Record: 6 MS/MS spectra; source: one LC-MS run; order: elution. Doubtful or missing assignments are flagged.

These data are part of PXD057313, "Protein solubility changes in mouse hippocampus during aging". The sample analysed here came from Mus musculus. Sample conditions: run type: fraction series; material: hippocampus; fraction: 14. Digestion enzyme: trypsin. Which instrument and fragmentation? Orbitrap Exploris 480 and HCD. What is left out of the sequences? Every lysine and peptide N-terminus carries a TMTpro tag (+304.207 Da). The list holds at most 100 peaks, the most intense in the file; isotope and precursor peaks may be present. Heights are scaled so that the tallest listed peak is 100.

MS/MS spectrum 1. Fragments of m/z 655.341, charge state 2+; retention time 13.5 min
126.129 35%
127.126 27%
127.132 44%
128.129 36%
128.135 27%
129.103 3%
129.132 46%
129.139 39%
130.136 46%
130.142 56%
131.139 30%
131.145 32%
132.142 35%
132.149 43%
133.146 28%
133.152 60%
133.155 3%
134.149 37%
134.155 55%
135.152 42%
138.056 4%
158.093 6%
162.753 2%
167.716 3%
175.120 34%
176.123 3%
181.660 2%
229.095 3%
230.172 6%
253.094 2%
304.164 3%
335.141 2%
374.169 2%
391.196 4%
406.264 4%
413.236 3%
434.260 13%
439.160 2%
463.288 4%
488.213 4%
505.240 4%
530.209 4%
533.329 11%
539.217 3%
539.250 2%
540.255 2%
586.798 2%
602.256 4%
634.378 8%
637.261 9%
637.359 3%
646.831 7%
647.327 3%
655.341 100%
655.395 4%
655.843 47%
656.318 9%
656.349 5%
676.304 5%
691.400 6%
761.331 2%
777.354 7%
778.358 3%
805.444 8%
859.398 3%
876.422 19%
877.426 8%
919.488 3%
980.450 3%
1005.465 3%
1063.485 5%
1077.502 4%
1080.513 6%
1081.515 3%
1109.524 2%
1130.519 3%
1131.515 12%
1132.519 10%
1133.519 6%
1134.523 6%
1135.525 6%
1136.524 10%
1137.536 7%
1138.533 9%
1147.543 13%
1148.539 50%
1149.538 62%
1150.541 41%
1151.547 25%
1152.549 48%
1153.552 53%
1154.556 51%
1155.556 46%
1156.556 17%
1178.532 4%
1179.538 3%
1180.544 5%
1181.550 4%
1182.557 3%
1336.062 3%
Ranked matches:
1. EVTGNNSER	0.99
Modified residues: only the fixed ones
Monoisotopic mass: 1308.6594 Da
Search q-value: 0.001
Species: Mus musculus
Measured neutral mass: 1308.667 Da
Stretches of unproven order: none
Peaks accounted for: 175.120 -> y1 +R | 304.164 -> y2 +E | 391.196 -> y3 +S | 505.240 -> y4 +N | 676.304 -> y6 +GN | 777.354 -> y7 +T | 876.422 -> y8 +V | 434.260 -> b1 +E | 533.329 -> b2 +V | 634.378 -> b3 +T | 691.400 -> b4 +G | 805.444 -> b5 +N | 919.488 -> b6 +N | 158.093 -> y1-NH3 | 374.169 -> y3-NH3 | 488.213 -> y4-NH3 | 602.256 -> y5-NH3 | 859.398 -> y8-NH3 | 406.264 -> a1 | 646.831 -> parent-NH3++ | 655.341 -> parent++ | 126.129 -> reporter | 127.126 -> reporter | 127.132 -> reporter | 128.129 -> reporter | 128.135 -> reporter | 129.132 -> reporter | 129.139 -> reporter | 130.136 -> reporter | 130.142 -> reporter | 131.139 -> reporter | 131.145 -> reporter | 132.142 -> reporter | 132.149 -> reporter | 133.146 -> reporter | 133.152 -> reporter | 133.155 -> reporter | 134.149 -> reporter | 134.155 -> reporter | 135.152 -> reporter | 176.123 -> y1 iso1 | 647.327 -> parent-NH3++ iso1 | 655.843 -> parent++ iso1 | 656.349 -> parent++ iso2 | 778.358 -> y7 iso1 | 877.426 -> y8 iso1

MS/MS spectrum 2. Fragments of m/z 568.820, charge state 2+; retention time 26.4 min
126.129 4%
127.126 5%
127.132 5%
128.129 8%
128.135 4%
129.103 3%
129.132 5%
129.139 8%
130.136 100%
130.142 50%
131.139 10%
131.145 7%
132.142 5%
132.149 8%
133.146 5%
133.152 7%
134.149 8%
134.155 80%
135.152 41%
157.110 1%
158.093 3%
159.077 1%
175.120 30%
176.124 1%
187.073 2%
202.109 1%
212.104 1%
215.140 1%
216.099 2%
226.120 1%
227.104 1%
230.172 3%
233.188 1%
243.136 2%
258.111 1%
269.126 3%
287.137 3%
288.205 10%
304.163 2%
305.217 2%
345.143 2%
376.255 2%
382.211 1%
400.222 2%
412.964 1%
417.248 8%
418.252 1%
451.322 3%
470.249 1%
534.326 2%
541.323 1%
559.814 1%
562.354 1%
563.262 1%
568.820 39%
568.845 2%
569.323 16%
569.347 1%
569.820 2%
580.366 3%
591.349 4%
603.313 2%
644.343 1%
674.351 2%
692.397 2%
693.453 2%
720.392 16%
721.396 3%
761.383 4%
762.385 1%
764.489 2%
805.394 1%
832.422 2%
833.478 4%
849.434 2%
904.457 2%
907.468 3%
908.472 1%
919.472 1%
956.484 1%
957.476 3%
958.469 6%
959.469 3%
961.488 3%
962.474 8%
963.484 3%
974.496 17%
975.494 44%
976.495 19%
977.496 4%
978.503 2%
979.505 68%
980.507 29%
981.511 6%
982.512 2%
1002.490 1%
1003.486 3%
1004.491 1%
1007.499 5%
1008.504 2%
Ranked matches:
1. ASAGEIER	0.99
Modified residues: only the fixed ones
Monoisotopic mass: 1135.6158 Da
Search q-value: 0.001
Species: Mus musculus
Measured neutral mass: 1135.625 Da
Stretches of unproven order: none
Peaks accounted for: 175.120 -> y1 +R | 304.163 -> y2 +E | 417.248 -> y3 +I | 603.313 -> y5 +GE | 674.351 -> y6 +A | 761.383 -> y7 +S | 376.255 -> b1 +A | 534.326 -> b3 +SA | 591.349 -> b4 +G | 720.392 -> b5 +E | 833.478 -> b6 +I | 157.110 -> y1-H2O | 158.093 -> y1-NH3 | 287.137 -> y2-NH3 | 400.222 -> y3-NH3 | 692.397 -> a5 | 559.814 -> parent-H2O++ | 568.820 -> parent++ | 216.099 -> int. SAG | 258.111 -> int. AGE | 345.143 -> int. SAGE | 305.217 -> whole tag | 126.129 -> reporter | 127.126 -> reporter | 127.132 -> reporter | 128.129 -> reporter | 128.135 -> reporter | 129.132 -> reporter | 129.139 -> reporter | 130.136 -> reporter | 130.142 -> reporter | 131.139 -> reporter | 131.145 -> reporter | 132.142 -> reporter | 132.149 -> reporter | 133.146 -> reporter | 133.152 -> reporter | 134.149 -> reporter | 134.155 -> reporter | 135.152 -> reporter | 176.124 -> y1 iso1 | 418.252 -> y3 iso1 | 569.323 -> parent++ iso1 | 569.820 -> parent++ iso2 | 721.396 -> b5 iso1 | 762.385 -> y7 iso1

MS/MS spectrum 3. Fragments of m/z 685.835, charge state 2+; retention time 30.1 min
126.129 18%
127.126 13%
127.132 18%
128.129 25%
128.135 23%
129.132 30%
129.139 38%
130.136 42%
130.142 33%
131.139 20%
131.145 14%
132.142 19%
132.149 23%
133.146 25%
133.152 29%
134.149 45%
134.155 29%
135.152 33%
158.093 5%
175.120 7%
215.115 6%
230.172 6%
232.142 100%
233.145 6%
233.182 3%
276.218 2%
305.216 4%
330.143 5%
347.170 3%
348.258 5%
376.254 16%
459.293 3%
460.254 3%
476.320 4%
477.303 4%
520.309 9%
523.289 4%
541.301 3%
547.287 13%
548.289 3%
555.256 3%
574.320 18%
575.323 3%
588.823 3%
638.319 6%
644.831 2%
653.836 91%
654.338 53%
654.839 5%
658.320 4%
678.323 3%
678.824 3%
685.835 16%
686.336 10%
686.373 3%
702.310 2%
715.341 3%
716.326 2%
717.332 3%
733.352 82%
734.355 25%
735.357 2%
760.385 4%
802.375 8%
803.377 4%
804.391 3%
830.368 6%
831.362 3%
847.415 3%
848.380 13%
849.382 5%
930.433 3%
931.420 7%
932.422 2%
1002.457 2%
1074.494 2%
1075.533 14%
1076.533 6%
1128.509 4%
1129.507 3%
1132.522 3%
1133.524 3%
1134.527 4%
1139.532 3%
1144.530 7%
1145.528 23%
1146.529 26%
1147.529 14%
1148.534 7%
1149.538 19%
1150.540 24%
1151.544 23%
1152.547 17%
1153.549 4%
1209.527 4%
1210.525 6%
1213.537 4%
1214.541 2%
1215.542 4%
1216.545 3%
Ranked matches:
1. M(+15.99)EGGEVTDGR	0.55
2. M(+15.99)EGGEVTGDR	0.15
Two adjacent residues could be the other way round.
Measured neutral mass: 1369.655 Da
Peaks accounted for (best match): 175.120 -> y1 +R | 232.142 -> y2 +G | 347.170 -> y3 +D | 547.287 -> y5 +VT | 733.352 -> y7 +GE | 638.319 -> b3 +M(+15.99)EG | 1139.532 -> b8 | 158.093 -> y1-NH3 | 215.115 -> y2-NH3 | 330.143 -> y3-NH3 | 658.320 -> y6-H2O | 715.341 -> y7-H2O | 716.326 -> y7-NH3 | 574.320 -> b3-CH4SO | 760.385 -> b5-CH4SO | 1075.533 -> b8-CH4SO | 653.836 -> parent-CH4SO++ | 685.835 -> parent++ | 305.216 -> whole tag | 126.129 -> reporter | 127.126 -> reporter | 127.132 -> reporter | 128.129 -> reporter | 128.135 -> reporter | 129.132 -> reporter | 129.139 -> reporter | 130.136 -> reporter | 130.142 -> reporter | 131.139 -> reporter | 131.145 -> reporter | 132.142 -> reporter | 132.149 -> reporter | 133.146 -> reporter | 133.152 -> reporter | 134.149 -> reporter | 134.155 -> reporter | 135.152 -> reporter | 233.145 -> y2 iso1 | 548.289 -> y5 iso1 | 575.323 -> b3-CH4SO iso1 | 654.338 -> parent-CH4SO++ iso1 | 654.839 -> parent-CH4SO++ iso2 | 686.336 -> parent++ iso1 | 734.355 -> y7 iso1 | 735.357 -> y7 iso2 | 1076.533 -> b8-CH4SO iso1

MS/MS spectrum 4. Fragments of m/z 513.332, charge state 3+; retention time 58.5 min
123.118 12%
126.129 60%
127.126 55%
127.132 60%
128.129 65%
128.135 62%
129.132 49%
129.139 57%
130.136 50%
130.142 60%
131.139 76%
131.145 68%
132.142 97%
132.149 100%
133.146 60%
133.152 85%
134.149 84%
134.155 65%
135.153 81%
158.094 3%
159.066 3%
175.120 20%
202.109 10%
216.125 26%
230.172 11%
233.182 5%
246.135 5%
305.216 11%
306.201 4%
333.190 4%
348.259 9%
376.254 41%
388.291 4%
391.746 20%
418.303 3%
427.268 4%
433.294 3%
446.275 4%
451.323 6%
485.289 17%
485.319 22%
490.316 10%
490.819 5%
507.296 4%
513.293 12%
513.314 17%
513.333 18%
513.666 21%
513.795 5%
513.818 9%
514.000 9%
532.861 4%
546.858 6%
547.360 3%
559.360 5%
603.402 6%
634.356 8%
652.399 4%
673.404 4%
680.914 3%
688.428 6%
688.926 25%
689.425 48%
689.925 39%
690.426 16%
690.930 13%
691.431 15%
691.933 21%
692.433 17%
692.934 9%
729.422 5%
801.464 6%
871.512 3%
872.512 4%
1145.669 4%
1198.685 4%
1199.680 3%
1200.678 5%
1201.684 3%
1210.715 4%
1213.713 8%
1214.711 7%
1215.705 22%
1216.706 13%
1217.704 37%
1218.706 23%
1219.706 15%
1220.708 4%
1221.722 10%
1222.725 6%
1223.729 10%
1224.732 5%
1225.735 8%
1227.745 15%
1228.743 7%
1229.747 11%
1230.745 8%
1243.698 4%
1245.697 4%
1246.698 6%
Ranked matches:
1. KQNLLASR	0.90
Modified residues: only the fixed ones
Monoisotopic mass: 1536.9597 Da
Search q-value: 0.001
Species: Mus musculus
Measured neutral mass: 1536.974 Da
Stretches of unproven order: A6-S7
Peaks accounted for: 175.120 -> y1 +R | 333.190 -> y3 +AS | 446.275 -> y4 +L | 559.360 -> y5 +L | 673.404 -> y6 +N | 801.464 -> y7 +Q | 433.294 -> b2++ +KQ | 490.316 -> b3++ +N | 546.858 -> b4++ +L | 603.402 -> b5++ +L | 158.094 -> y1-NH3 | 513.333 -> parent+++ | 305.216 -> whole tag | 126.129 -> reporter | 127.126 -> reporter | 127.132 -> reporter | 128.129 -> reporter | 128.135 -> reporter | 129.132 -> reporter | 129.139 -> reporter | 130.136 -> reporter | 130.142 -> reporter | 131.139 -> reporter | 131.145 -> reporter | 132.142 -> reporter | 132.149 -> reporter | 133.146 -> reporter | 133.152 -> reporter | 134.149 -> reporter | 134.155 -> reporter | 135.153 -> reporter | 490.819 -> b3++ iso1 | 513.666 -> parent+++ iso1 | 514.000 -> parent+++ iso2 | 547.360 -> b4++ iso1

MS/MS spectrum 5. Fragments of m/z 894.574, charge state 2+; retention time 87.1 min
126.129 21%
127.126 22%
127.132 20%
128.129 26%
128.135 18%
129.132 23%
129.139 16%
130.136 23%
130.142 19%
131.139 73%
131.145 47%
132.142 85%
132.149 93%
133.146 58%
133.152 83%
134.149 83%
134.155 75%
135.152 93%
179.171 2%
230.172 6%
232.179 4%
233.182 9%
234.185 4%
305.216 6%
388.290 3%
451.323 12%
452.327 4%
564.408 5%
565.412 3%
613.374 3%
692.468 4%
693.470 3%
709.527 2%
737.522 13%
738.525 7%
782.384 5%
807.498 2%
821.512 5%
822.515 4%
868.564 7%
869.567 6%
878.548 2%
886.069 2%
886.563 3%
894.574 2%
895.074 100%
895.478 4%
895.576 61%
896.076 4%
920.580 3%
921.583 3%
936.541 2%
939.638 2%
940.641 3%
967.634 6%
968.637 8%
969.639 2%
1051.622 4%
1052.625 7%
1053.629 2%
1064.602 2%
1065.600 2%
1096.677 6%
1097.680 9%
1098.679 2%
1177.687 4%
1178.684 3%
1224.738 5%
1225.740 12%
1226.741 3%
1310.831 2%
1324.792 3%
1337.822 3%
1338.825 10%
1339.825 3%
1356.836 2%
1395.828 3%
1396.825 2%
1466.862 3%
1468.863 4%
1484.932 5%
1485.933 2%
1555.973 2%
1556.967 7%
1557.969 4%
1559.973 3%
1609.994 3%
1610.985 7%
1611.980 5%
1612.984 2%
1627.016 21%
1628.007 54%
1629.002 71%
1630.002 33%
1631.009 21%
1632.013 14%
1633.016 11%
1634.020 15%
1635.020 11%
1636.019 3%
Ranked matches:
1. KMVEQLK	0.99
Modified residues: only the fixed ones
Monoisotopic mass: 1787.1161 Da
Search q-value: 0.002
Species: Mus musculus
Measured neutral mass: 1787.133 Da
Stretches of unproven order: none
Peaks accounted for: 451.323 -> y1 +K | 564.408 -> y2 +L | 692.468 -> y3 +Q | 821.512 -> y4 +E | 920.580 -> y5 +V | 1051.622 -> y6 +M | 737.522 -> b1 +K | 868.564 -> b2 +M | 967.634 -> b3 +V | 1096.677 -> b4 +E | 1224.738 -> b5 +Q | 1337.822 -> b6 +L | 709.527 -> a1 | 939.638 -> a3 | 894.574 -> parent++ | 305.216 -> whole tag | 126.129 -> reporter | 127.126 -> reporter | 127.132 -> reporter | 128.129 -> reporter | 128.135 -> reporter | 129.132 -> reporter | 129.139 -> reporter | 130.136 -> reporter | 130.142 -> reporter | 131.139 -> reporter | 131.145 -> reporter | 132.142 -> reporter | 132.149 -> reporter | 133.146 -> reporter | 133.152 -> reporter | 134.149 -> reporter | 134.155 -> reporter | 135.152 -> reporter | 452.327 -> y1 iso1 | 565.412 -> y2 iso1 | 693.470 -> y3 iso1 | 738.525 -> b1 iso1 | 822.515 -> y4 iso1 | 869.567 -> b2 iso1 | 921.583 -> y5 iso1 | 940.641 -> a3 iso1 | 968.637 -> b3 iso1 | 969.639 -> b3 iso2

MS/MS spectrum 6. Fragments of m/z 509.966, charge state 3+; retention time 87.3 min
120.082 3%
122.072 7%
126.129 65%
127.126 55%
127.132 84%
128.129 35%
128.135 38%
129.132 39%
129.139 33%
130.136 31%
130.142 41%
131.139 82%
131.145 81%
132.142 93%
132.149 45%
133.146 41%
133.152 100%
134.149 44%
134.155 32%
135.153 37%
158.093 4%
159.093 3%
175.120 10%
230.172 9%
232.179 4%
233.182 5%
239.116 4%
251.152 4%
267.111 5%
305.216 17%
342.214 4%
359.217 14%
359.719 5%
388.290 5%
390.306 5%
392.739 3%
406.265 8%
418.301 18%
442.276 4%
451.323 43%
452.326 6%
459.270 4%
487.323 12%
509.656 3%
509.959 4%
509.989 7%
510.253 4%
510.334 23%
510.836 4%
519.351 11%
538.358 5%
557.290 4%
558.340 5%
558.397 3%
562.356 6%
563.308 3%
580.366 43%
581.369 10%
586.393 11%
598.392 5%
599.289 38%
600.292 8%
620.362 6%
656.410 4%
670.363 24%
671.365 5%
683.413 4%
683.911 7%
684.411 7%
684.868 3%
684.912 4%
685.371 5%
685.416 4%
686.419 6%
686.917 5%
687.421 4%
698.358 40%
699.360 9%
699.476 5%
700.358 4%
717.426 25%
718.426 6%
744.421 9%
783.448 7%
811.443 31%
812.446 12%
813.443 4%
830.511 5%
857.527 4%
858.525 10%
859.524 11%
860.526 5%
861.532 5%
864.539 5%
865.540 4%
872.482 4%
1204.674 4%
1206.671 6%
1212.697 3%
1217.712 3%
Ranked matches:
1. TLHQWVNGIR	0.90
Modified residues: only the fixed ones
Monoisotopic mass: 1526.8642 Da
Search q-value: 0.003
Species: Mus musculus
Measured neutral mass: 1526.876 Da
Stretches of unproven order: N7-I9
Peaks accounted for: 175.120 -> y1 +R | 459.270 -> y4 +NGI | 558.340 -> y5 +V | 744.421 -> y6 +W | 872.482 -> y7 +Q | 406.265 -> b1 +T | 519.351 -> b2 +L | 656.410 -> b3 +H | 392.739 -> b4++ +Q | 158.093 -> y1-NH3 | 159.093 -> immonium W | 305.216 -> whole tag | 126.129 -> reporter | 127.126 -> reporter | 127.132 -> reporter | 128.129 -> reporter | 128.135 -> reporter | 129.132 -> reporter | 129.139 -> reporter | 130.136 -> reporter | 130.142 -> reporter | 131.139 -> reporter | 131.145 -> reporter | 132.142 -> reporter | 132.149 -> reporter | 133.146 -> reporter | 133.152 -> reporter | 134.149 -> reporter | 134.155 -> reporter | 135.153 -> reporter